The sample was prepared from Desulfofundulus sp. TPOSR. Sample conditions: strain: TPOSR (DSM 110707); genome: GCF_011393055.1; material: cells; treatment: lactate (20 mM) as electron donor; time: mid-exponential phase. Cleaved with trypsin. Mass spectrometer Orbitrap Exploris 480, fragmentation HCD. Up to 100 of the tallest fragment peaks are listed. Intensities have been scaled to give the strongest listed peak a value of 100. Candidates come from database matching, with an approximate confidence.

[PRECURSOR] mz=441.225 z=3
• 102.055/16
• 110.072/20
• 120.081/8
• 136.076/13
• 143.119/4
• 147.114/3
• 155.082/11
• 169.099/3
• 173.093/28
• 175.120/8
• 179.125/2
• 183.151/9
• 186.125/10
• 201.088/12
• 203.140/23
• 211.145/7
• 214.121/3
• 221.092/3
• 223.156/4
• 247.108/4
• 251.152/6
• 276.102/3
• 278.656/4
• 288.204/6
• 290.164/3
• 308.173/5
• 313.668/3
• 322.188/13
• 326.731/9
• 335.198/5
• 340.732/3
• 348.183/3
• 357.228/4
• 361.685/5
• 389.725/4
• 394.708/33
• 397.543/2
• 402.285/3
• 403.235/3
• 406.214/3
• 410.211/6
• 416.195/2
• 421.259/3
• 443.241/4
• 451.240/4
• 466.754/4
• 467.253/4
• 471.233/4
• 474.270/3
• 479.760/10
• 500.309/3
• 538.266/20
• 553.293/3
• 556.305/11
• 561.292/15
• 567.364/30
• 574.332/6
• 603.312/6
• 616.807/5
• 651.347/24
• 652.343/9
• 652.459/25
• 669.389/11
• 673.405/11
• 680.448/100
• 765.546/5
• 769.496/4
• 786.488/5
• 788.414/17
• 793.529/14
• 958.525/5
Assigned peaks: y1 +R (175.120), y2 +F (322.188), y4 +SE (538.266), y5 +L (651.347), y6 +H (788.414), y6 2+ (394.708), y8 +GI (958.525), y8 2+ (479.760), y9 2+ +Y (561.292), b2 +AE (201.088), y10-H2O 2+ (616.807), a2 (173.093), GIH internal (308.173), GIHL internal (421.259), E immonium (102.055), H immonium (110.072), F immonium (120.081), Y immonium (136.076)
Leading candidate: AEYGIHLSEFR (99%)
Elemental formula: C60H88N16O18
Theoretical neutral mass: 1320.6463 Da
Share of listed intensity explained: 37%
Cleavages seen: 7 of 10
Measured neutral mass: 1320.653 Da
Stretches of unproven order: A1-E2, G4-I5, S8-E9